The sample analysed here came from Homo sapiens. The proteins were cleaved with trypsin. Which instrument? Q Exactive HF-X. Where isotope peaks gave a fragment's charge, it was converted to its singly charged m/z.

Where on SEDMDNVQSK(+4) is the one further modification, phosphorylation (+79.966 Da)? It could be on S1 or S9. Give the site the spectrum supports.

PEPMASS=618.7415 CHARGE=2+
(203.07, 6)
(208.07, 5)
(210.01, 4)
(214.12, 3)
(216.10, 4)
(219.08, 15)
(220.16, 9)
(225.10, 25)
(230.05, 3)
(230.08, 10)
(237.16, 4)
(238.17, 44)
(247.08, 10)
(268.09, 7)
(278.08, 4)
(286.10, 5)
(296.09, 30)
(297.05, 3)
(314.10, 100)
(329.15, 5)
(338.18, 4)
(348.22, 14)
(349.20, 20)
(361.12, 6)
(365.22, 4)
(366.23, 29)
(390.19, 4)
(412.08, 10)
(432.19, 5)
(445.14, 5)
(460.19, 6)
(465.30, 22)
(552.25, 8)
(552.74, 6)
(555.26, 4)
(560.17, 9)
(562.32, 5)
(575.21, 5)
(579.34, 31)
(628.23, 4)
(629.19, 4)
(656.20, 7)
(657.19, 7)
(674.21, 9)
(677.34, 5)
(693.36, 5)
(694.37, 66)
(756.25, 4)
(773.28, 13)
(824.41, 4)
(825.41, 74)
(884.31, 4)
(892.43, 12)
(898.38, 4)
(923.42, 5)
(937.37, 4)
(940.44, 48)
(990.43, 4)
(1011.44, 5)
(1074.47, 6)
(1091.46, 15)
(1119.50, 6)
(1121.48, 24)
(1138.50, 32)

Placement on S1 fits y6 at 694.37, y7 at 825.41 and y8 at 940.44; placement on S9 does not. The peptide is S(ph)EDMDNVQSK(+4), with the modification on S1.

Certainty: 99%
Peak identities: 238.17 -> y2, 366.23 -> y3, 465.30 -> y4, 579.34 -> y5, 694.37 -> y6, 825.41 -> y7, 940.44 -> y8, 297.05 -> b2, 412.08 -> b3, 220.16 -> y2-H2O, 348.22 -> y3-H2O, 349.20 -> y3-NH3, 562.32 -> y5-NH3, 677.34 -> y6-NH3, 314.10 -> b3-H3PO4, 445.14 -> b4-H3PO4, 560.17 -> b5-H3PO4, 674.21 -> b6-H3PO4, 773.28 -> b7-H3PO4, 214.12 -> int(NV), 216.10 -> int(QS), 219.08 -> int(DM-CO), 230.08 -> int(DN), 247.08 -> int(DM), 329.15 -> int(DNV), 361.12 -> int(MDN), 460.19 -> int(MDNV)